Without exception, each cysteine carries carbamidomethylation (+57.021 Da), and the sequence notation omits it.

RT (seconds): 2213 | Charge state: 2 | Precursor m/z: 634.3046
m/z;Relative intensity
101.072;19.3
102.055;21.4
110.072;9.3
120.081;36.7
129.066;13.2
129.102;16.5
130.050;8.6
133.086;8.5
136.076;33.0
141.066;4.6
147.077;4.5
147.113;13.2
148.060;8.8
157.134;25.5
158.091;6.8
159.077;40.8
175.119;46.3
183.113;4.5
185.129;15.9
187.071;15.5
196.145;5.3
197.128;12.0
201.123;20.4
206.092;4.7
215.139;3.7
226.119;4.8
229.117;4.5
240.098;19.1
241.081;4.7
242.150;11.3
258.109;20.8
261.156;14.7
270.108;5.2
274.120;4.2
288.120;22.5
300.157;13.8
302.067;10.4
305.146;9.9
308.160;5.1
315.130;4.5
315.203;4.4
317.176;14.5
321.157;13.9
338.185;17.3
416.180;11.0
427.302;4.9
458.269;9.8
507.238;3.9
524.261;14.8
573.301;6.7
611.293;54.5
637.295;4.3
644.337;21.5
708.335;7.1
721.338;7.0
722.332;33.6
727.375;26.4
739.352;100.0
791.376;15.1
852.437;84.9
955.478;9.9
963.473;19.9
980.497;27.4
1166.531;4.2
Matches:
1. TGEQIQSWYR, 99%
Mods: none
Formula: C56H82N16O18
Precursor mass error: -3.7 ppm
Matched intensity: 62%
Cleavages seen: 8 of 9
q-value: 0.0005
Protein match: Dipeptidyl peptidase 3 (Dpp3, Q99KK7)
Species: Mus musculus
Precursor neutral mass: 1266.595 Da
Residues whose order the peaks leave open: T1-G2
Peak assignments: imm(Q) = 101.072; imm(E) = 102.055; imm(Y) = 136.076; b2-H2O = 141.066; y1-NH3 = 158.091; b2 = 159.077; y1 = 175.119; int(GE) = 187.071; int(EQ-H2O) = 240.098; int(QI) = 242.150; int(EQ) = 258.109; b3-H2O = 270.108; int(SW) = 274.120; b3 = 288.120; int(GEQ) = 315.130; y2-NH3 = 321.157; y2 = 338.185; b4 = 416.180; y3-NH3 = 507.238; y3 = 524.261; y4 = 611.293; y5-H2O = 721.338; y5-NH3 = 722.332; y5 = 739.352; y6 = 852.437; y7-NH3 = 963.473; y7 = 980.497

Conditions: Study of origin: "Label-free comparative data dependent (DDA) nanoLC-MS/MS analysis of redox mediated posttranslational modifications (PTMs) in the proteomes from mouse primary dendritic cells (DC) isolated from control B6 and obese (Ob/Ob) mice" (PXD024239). Organism of origin: Mus musculus. The study asks whether obesity and type 2 diabetes-like metabolic conditions increase glycation, glycoxidation and carbonylation of proteins in antigen presenting cells. Dendritic cells were isolated from leptin-deficient Ob/Ob mice and age-matched C57BL/6 controls in biological triplicates, and label-free bottom-up proteomics mapped redox-mediated post-translational modifications. For digestion, trypsin was used. Measured on Q Exactive HF.